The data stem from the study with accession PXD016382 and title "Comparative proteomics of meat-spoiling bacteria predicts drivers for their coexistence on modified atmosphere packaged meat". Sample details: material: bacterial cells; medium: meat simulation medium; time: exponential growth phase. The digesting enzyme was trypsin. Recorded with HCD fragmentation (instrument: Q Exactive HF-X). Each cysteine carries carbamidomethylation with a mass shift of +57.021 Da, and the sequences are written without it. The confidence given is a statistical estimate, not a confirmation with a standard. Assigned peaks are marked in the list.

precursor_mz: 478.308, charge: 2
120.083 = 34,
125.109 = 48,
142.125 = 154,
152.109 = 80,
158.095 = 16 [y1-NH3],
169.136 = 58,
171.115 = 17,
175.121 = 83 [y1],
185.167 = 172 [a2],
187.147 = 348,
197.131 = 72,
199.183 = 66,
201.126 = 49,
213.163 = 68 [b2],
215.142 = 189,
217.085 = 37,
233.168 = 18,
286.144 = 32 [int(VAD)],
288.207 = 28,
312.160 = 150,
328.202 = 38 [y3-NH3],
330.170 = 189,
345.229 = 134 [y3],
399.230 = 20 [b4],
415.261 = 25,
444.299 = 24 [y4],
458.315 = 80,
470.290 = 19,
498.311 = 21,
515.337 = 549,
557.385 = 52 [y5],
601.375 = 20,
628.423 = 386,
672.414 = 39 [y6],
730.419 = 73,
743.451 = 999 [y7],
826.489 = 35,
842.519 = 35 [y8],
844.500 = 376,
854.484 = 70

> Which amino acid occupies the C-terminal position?
Arginine [R].

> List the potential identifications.
IVADLVLGR (98%)